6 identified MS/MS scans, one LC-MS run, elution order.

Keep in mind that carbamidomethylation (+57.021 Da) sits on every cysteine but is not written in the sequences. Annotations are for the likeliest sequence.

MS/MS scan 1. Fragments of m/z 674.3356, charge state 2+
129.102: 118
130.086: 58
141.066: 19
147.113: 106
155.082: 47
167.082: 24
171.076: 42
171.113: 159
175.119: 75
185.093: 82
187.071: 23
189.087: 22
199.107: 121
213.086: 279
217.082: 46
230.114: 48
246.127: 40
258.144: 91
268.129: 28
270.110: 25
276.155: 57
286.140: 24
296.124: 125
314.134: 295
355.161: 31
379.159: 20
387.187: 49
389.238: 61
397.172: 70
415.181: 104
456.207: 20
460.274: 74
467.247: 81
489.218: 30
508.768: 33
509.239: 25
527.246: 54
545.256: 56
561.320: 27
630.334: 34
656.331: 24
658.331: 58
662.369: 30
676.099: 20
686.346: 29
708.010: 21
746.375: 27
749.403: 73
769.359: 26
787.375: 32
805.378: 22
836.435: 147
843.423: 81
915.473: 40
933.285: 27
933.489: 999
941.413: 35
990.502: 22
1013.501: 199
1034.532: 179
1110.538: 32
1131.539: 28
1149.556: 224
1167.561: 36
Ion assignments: 147.113 = y1 +K | 276.155 = y2 +E | 389.238 = y3 +L | 460.274 = y4 +A | 561.320 = y5 +T | 662.369 = y6 +T | 749.403 = y7 +S | 836.435 = y8 +S | 933.489 = y9 +P | 467.247 = y9++ | 1034.532 = y10 +T | 1149.556 = y11 +D | 199.107 = b2 +TP | 314.134 = b3 +D | 415.181 = b4 +T | 129.102 = y1-H2O | 130.086 = y1-NH3 | 258.144 = y2-H2O | 915.473 = y9-H2O | 508.768 = y10-H2O++ | 1131.539 = y11-H2O | 296.124 = b3-H2O | 397.172 = b4-H2O | 941.413 = b10-H2O | 171.113 = a2 | 286.140 = a3 | 387.187 = a4 | 167.082 = int PS-H2O | 171.076 = int ST-H2O | 185.093 = int PS | 189.087 = int ST | 213.086 = int PD | 217.082 = int DT | 545.256 = int PSSTTA
Top candidate: TPDTPSSTTALEK (prob. 99%)
Backbone bonds with an ion: 11 of 12; Order not shown by the fragments: T1-P2

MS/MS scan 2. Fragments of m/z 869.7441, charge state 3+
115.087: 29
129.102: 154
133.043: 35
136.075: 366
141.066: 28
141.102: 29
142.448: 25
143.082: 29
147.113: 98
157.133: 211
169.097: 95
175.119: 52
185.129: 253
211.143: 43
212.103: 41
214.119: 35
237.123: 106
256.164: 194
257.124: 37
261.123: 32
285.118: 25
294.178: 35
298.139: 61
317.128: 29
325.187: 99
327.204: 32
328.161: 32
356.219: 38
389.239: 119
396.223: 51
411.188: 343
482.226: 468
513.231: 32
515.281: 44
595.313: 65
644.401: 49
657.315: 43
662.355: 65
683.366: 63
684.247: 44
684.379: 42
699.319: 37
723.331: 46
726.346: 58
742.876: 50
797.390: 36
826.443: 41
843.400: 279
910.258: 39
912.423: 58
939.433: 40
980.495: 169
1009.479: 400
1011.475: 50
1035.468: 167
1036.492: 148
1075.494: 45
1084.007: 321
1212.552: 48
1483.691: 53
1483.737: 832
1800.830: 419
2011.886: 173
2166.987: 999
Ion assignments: 175.119 = y1 +R | 662.355 = y5 | 1483.737 = y11 | 843.400 = y13++ +SD | 1800.830 = y14 +D | 1035.468 = y17++ +GPD | 2166.987 = y18 +P | 1084.007 = y18++ | 185.129 = b2 +AL | 256.164 = b3 +A | 327.204 = b4 +A | 595.313 = b7 +NPG | 1075.494 = y18-NH3++ | 157.133 = a2 | 115.087 = int AA-CO | 143.082 = int AA | 212.103 = int NP | 257.124 = int AAN | 261.123 = int PY | 325.187 = int PNL | 136.075 = Y immonium
Top candidate: ALAANPGPDDSDYRQPYNPNLYR (prob. 99%)
Backbone bonds with an ion: 11 of 22; Order not shown by the fragments: A1-L2, P8-D9, S11-D12, Y13-N18, P19-Y22

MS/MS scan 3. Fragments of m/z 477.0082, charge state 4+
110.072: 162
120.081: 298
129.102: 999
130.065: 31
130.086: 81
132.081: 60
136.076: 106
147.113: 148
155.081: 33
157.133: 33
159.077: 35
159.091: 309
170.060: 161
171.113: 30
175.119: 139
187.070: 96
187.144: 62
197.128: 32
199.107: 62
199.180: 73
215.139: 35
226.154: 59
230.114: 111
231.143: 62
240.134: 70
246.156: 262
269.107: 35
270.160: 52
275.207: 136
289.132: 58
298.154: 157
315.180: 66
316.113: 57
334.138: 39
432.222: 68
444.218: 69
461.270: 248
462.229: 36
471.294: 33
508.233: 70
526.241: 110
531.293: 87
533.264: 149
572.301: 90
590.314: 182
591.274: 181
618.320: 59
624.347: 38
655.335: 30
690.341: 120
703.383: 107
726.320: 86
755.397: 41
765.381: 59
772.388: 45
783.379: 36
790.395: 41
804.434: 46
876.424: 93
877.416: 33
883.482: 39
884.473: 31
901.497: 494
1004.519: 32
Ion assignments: 147.113 = y1 +K | 275.207 = y2 +K | 461.270 = y4 +GE | 231.143 = y4++ | 590.314 = y5 +E | 901.497 = y8 +PTL | 462.229 = b4 | 591.274 = b5 +E | 690.341 = b6 +V | 876.424 = b7 +W | 1004.519 = b8 +K | 129.102 = y1-H2O | 130.086 = y1-NH3 | 572.301 = y5-H2O | 883.482 = y8-H2O | 884.473 = y8-NH3 | 315.180 = b3-H2O | 444.218 = b4-H2O | 316.113 = int GEE | 334.138 = int FGE | 120.081 = F immonium | 159.091 = W immonium
Top candidate: KFGEEVWKPTLEGEKK (prob. 99%)
Backbone bonds with an ion: 9 of 15; Order not shown by the fragments: K1-E4, P9-L11, G13-E14

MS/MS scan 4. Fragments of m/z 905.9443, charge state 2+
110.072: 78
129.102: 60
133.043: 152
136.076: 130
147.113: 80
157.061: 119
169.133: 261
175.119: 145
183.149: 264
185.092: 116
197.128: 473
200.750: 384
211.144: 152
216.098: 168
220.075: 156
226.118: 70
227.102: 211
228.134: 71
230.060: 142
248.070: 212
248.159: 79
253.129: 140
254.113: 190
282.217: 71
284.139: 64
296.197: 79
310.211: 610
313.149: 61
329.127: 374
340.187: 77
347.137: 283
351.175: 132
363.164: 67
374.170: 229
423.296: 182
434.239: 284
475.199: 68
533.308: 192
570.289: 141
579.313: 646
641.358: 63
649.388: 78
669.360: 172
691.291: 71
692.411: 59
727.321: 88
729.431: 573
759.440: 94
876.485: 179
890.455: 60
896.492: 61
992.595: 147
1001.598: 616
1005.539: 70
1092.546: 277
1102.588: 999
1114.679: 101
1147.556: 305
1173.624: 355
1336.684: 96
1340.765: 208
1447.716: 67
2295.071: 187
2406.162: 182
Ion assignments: 147.113 = y1 +K | 248.159 = y2 +T | 434.239 = y3 +W | 533.308 = y4 +V | 729.431 = y6 +PV | 876.485 = y7 +F | 1005.539 = y8 +E | 1102.588 = y9 +P | 1173.624 = y10 +A | 1336.684 = y11 +Y | 248.070 = b2 +CS | 347.137 = b3 +V | 475.199 = b4 +Q | 129.102 = y1-H2O | 1447.716 = y12-NH3 | 230.060 = b2-H2O | 329.127 = b3-H2O | 691.291 = b6-H2O | 133.043 = a1 | 220.075 = a2 | 296.197 = int PVV | 363.164 = int QYA | 374.170 = int PEF | 570.289 = int PEFPV | 669.360 = int PEFPVV | 136.076 = Y immonium
Top candidate: CSVQYAPEFPVVWTK (prob. 99%)
Backbone bonds with an ion: 12 of 14; Order not shown by the fragments: C1-S2, P10-V11

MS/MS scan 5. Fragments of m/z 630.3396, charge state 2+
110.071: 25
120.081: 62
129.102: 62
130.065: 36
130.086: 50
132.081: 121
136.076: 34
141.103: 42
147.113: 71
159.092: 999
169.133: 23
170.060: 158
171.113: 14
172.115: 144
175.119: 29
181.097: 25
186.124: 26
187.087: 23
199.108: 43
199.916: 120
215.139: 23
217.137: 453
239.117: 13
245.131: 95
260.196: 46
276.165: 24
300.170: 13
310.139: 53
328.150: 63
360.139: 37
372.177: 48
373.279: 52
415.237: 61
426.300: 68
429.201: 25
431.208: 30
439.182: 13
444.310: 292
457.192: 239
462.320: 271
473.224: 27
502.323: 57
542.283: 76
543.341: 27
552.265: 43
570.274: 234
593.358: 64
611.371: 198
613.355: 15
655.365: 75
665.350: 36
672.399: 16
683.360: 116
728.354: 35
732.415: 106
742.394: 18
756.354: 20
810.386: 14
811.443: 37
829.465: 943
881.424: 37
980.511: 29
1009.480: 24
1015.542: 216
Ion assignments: 147.113 = y1 +K | 260.196 = y2 +L | 373.279 = y3 +L | 502.323 = y4 +E | 732.415 = y6 +TE | 829.465 = y7 +P | 415.237 = y7++ | 1015.542 = y8 +W | 245.131 = b2 +ML | 431.208 = b3 +W | 129.102 = y1-H2O | 130.086 = y1-NH3 | 613.355 = y5-H2O | 217.137 = a2 | 171.113 = int PT-CO | 181.097 = int PT-H2O | 199.108 = int PT | 300.170 = int LW | 310.139 = int PTE-H2O | 328.150 = int PTE | 360.139 = int TEE | 372.177 = int EEL | 457.192 = int PTEE | 473.224 = int TEEL | 570.274 = int PTEEL | 683.360 = int PTEELL | 159.092 = W immonium
Top candidate: MLWPTEELLK (prob. 99%)
Backbone bonds with an ion: 7 of 9; Order not shown by the fragments: M1-L2, T5-E6

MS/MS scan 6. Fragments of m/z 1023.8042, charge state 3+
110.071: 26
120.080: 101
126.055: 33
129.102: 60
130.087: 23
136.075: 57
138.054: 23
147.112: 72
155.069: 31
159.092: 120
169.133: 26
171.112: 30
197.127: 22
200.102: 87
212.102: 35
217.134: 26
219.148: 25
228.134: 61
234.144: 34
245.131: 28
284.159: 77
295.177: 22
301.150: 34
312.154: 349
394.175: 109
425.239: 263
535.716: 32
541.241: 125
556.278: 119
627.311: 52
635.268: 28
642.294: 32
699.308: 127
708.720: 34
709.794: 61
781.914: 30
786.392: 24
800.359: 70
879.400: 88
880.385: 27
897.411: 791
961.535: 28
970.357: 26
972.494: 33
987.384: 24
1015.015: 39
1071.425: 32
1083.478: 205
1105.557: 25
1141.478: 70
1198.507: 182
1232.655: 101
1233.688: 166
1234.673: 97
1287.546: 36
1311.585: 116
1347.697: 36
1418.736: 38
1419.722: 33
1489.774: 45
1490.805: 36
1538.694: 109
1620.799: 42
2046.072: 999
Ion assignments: 147.112 = y1 +K | 234.144 = y2 +S | 394.175 = y3 +C | 541.241 = y4 +F | 642.294 = y5 +T | 699.308 = y6 +G | 800.359 = y7 +T | 897.411 = y8 +P | 1083.478 = y9 +W | 1198.507 = y10 +D | 1311.585 = y11 +L | 200.102 = b2 +QA | 987.384 = b9 | 1287.546 = b12 +TAQ | 129.102 = y1-H2O | 130.087 = y1-NH3 | 879.400 = y8-H2O | 880.385 = y8-NH3 | 295.177 = b3-H2O | 970.357 = b9-NH3 | 1071.425 = b10-NH3 | 1141.478 = b11-H2O | 171.112 = int IG | 217.134 = int MI-CO | 228.134 = int IGG | 245.131 = int MI | 301.150 = int QTA | 120.080 = F immonium | 159.092 = W immonium
Top candidate: QAIDDDSNQTAQMIGGILDWPTGTFCSK (prob. 99%)
Backbone bonds with an ion: 14 of 27; Order not shown by the fragments: Q1-A2, I3-Q9, T10-Q12, M13-I17

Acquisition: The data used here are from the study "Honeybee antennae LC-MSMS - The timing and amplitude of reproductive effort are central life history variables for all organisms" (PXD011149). The material is from Apis mellifera. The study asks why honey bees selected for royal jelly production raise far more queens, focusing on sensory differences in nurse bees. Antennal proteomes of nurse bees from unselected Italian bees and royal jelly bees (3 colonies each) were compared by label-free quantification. Proteolysis was carried out with trypsin. Acquisition instrument: Q Exactive.